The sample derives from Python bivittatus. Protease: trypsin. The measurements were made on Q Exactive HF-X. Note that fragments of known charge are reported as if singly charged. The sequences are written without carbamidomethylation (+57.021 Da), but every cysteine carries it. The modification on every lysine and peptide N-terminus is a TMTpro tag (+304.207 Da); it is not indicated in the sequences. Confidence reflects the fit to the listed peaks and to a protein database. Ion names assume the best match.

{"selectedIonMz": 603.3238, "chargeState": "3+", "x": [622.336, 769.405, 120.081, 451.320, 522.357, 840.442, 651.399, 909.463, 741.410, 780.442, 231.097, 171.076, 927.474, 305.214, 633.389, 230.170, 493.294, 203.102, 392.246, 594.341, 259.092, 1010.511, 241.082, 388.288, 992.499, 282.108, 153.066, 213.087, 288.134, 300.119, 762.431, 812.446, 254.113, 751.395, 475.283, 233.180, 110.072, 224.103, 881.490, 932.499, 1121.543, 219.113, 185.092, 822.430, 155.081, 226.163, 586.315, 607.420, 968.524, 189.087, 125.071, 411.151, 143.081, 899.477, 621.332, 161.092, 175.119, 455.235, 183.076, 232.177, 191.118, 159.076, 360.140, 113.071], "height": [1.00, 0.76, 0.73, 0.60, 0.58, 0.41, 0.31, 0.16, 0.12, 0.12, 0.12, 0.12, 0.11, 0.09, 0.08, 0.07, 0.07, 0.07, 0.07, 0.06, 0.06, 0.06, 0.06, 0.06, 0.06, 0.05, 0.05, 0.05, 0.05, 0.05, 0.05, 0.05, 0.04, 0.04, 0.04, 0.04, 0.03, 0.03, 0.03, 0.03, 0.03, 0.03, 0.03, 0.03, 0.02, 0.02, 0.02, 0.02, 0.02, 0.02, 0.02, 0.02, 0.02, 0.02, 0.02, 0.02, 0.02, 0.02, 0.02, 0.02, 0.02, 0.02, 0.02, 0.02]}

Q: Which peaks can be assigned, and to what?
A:
* 451.32 = y1 +K
* 226.16 = y1(2+)
* 522.36 = y2 +A
* 651.40 = y3 +E
* 780.44 = y4 +E
* 881.49 = y5 +T
* 968.52 = y6 +S
* 392.25 = b1 +S
* 493.29 = b2 +T
* 622.34 = b3 +E
* 769.41 = b4 +F
* 840.44 = b5 +A
* 927.47 = b6 +S
* 633.39 = y3-H2O
* 762.43 = y4-H2O
* 475.28 = b2-H2O
* 751.40 = b4-H2O
* 822.43 = b5-H2O
* 909.46 = b6-H2O
* 1010.51 = b7-H2O
* 594.34 = a3
* 741.41 = a4
* 812.45 = a5
* 899.48 = a6
* 159.08 = internal AS
* 161.09 = internal ST-CO
* 171.08 = internal ST-H2O
* 189.09 = internal ST
* 191.12 = internal FA-CO
* 203.10 = internal TE-CO
* 213.09 = internal TE-H2O
* 219.11 = internal FA
* 231.10 = internal TE
* 241.08 = internal EE-H2O
* 259.09 = internal EE
* 360.14 = internal TEE
* 120.08 = immonium F
* 305.21 = intact tag

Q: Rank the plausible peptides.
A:
1) STEFASTEEAK, 99%

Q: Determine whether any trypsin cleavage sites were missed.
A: The peptide contains none.